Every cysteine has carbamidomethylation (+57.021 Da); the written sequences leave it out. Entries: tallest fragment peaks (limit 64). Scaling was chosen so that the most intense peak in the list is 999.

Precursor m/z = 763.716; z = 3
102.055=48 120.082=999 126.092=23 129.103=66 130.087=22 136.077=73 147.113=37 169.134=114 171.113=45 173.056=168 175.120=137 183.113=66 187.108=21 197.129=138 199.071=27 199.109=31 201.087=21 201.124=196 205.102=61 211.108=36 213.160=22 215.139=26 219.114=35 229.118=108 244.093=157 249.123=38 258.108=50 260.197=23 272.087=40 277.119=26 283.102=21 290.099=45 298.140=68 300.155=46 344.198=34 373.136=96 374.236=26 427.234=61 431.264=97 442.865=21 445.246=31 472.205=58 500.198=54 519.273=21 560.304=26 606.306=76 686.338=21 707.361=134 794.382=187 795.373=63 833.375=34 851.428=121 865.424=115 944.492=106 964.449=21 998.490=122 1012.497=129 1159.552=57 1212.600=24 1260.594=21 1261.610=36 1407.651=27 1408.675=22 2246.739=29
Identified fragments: 175.12 (y1 +R); 519.27 (y4 +CIA); 606.31 (y5 +S); 707.36 (y6 +T); 794.38 (y7 +S); 865.42 (y8 +A); 1012.50 (y9 +F); 1159.55 (y10 +F); 1260.59 (y11 +T); 173.06 (b2 +DG); 244.09 (b3 +A); 373.14 (b4 +E); 472.21 (b5 +V); 686.34 (b7 +LT); 169.13 (internal PV-28); 171.11 (internal TP-28); 197.13 (internal PV); 199.11 (internal TP); 201.09 (internal AE); 201.12 (internal EV-28); 211.11 (internal EV-18); 213.16 (internal VL); 215.14 (internal LT); 219.11 (internal FA); 229.12 (internal EV); 249.12 (internal FT); 258.11 (internal GAE); 300.16 (internal AEV); 344.20 (internal PVF); 445.25 (internal TPVF); 102.06 (imm E); 120.08 (imm F)
Proposed peptide: DGAEVLTPVFTFFASTSCIAR
How sure: very high
PTMs: only the fixed ones
Elemental formula: C103H157N25O32S
Share of listed intensity explained: 69%
Bond coverage: 14 of 20
Precursor neutral mass: 2288.126 Da
Order taken from the database: D1-G2, L6-T7, P8-F10, C18-A20

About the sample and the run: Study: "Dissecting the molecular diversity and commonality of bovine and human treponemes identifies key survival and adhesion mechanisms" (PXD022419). Recorded for this sample: material: cell pellet. Enzyme: trypsin. The instrument used was Q Exactive.